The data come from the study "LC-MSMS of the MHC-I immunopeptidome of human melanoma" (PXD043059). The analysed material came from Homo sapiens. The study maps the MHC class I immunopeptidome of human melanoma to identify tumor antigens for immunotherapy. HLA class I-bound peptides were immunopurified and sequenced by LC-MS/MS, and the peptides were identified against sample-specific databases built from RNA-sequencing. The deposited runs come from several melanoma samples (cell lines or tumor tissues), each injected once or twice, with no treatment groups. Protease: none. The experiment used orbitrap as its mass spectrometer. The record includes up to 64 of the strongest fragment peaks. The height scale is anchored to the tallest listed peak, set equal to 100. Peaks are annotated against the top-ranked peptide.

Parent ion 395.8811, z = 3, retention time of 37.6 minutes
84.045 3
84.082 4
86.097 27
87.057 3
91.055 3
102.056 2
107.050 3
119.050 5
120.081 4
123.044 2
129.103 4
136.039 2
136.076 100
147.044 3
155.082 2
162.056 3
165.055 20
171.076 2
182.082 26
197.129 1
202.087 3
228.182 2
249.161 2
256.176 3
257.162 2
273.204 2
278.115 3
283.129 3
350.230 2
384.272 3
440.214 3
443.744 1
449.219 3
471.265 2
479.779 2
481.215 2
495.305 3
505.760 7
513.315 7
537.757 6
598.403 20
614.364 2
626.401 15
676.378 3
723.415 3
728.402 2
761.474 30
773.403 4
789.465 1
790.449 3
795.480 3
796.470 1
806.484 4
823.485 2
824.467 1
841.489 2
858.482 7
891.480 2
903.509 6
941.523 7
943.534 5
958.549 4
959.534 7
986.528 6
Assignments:
y1 +Y 182.082
y2 +T 283.129
b2 +RV 256.176
b3 +K 384.272
b4 +E 513.315
b4 2+ 257.162
b5 +I 626.401
b6 +Y 789.465
b7 +N 903.509
b4-H2O 495.305
b7-NH3 2+ 443.744
a2 228.182
a5 598.403
a6 761.474
internal YN 278.115
immonium E-H2O 84.045
immonium K-NH3 84.082
immonium L/I 86.097
immonium N 87.057
immonium E 102.056
immonium Y 136.076
Interpretation: RVKEIYNTY (prob. 0.50); alternatively RVKELYNTY (prob. 0.50)
These differ only by I and L, which have the same mass.